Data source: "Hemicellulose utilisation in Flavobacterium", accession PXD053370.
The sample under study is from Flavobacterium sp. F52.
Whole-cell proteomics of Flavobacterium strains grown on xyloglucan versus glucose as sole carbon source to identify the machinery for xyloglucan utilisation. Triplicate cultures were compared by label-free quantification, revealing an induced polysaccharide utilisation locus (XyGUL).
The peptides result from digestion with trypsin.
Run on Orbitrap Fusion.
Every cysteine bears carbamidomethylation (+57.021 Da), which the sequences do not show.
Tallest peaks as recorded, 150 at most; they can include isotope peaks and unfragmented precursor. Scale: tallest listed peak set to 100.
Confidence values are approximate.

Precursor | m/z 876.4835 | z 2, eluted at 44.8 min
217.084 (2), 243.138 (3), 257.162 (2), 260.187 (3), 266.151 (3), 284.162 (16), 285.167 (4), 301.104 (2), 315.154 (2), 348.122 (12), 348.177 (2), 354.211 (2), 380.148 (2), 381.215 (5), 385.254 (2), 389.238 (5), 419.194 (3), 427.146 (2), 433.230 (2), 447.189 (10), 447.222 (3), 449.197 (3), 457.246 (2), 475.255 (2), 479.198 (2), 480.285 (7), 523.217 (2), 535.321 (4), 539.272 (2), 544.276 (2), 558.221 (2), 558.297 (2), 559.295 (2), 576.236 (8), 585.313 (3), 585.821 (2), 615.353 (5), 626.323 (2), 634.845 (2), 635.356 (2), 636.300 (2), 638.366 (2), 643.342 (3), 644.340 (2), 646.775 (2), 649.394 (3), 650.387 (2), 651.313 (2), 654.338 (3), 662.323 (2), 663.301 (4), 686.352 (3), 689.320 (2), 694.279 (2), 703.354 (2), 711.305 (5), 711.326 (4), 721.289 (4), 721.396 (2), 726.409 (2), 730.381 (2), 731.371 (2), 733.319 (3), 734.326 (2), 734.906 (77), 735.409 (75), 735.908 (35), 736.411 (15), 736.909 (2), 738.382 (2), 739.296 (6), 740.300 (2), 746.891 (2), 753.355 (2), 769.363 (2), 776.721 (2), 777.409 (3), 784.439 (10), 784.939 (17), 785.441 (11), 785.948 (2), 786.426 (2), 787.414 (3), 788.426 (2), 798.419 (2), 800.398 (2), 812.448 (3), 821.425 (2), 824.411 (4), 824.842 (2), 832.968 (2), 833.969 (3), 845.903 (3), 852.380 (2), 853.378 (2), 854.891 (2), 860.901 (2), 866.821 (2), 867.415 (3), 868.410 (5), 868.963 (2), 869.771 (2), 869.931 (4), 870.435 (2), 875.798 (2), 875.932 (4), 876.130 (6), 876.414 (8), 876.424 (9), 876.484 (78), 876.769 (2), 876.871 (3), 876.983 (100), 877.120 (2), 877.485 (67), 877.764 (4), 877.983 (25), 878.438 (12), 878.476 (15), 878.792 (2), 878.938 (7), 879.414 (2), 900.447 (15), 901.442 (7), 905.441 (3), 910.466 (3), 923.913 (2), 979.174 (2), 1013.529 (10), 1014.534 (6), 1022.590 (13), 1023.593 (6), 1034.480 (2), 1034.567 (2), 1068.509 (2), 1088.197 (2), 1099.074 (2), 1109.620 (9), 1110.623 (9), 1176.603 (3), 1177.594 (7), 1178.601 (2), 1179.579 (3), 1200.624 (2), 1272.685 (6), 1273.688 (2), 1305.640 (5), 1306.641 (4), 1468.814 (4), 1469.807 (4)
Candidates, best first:
1) SPVPVYSPLYFIEIK 99%
Modifications: none
Calculated mass: 1750.9546 Da
Error: -1.2 ppm
Intensity explained: 63%
Backbone bonds with an ion: 10 of 14
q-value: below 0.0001
Precursor neutral mass: 1750.952 Da
Residues the ladder does not order: P8-L9, F11-I12, E13-K15
Marked peaks:
266.15  b3-H2O
284.16  b3
285.17  b3 iso1
381.22  b4
389.24  y3
447.22  internal PVYS
480.29  b5
544.28  internal PVYSP
615.35  a6
643.34  b6
644.34  b6 iso1
649.39  y5
730.38  b7
734.91  y12^2
735.41  y12^2 iso1
735.91  y12^2 iso2
736.41  y12^2 iso3
784.44  y13^2
784.94  y13^2 iso1
785.44  y13^2 iso2
785.95  y13^2 iso3
812.45  y6
832.97  y14^2
876.48  p^2
876.98  p^2 iso1
877.49  p^2 iso2
877.98  p^2 iso3
1022.59  y8
1023.59  y8 iso1
1109.62  y9
1110.62  y9 iso1
1272.69  y10
1273.69  y10 iso1
1468.81  y12
1469.81  y12 iso1
Apparently also in the isolation window: TDMVEYIDSYFLQK (2+), giving b3 348.12, b4 447.19, y4 535.32, b5 576.24, b6 739.30, b7 852.38, y7 900.45, y8 1013.53, y10 1305.64